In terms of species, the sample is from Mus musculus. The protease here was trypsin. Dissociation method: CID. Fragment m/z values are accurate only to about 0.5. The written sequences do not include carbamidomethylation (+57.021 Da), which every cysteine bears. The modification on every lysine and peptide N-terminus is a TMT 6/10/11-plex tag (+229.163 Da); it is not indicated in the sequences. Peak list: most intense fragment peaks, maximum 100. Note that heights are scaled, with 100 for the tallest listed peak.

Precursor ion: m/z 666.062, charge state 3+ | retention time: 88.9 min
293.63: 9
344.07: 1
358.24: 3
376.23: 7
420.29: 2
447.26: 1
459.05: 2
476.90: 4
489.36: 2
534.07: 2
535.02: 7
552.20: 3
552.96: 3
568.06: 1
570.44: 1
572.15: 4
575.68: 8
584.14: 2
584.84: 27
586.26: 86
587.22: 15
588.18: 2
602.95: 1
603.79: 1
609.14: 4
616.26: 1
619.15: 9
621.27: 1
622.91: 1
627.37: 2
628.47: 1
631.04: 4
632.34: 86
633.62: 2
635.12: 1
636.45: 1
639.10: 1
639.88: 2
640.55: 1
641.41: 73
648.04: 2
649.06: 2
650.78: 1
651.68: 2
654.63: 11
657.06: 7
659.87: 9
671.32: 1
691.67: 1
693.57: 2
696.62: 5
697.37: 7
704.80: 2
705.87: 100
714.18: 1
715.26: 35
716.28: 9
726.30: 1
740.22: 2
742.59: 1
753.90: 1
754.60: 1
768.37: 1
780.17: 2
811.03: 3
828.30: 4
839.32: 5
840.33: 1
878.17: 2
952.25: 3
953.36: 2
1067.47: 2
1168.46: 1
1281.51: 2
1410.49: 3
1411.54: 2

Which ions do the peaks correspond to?
376.23: y(1)
586.26: y(3)
293.63: y(3)^2
715.26: y(4)
828.30: y(5)
740.22: b(5)
839.32: b(6)
952.25: b(7)
476.90: b(7)^2
1067.47: b(8)
534.07: b(8)^2
584.84: b(9)^2
1410.49: b(11)
705.87: b(11)^2
575.68: b(9)-18^2
632.34: b(10)-18^2
641.41: b(10)^2 or b(4)
659.87: prec-18^3
587.22: y(3) isotope
716.28: y(4) isotope
840.33: b(6) isotope
953.36: b(7) isotope
1411.54: b(11) isotope

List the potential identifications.
QAPDVVLDTLEPLK
How sure: secure, 99%

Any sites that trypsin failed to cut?
No.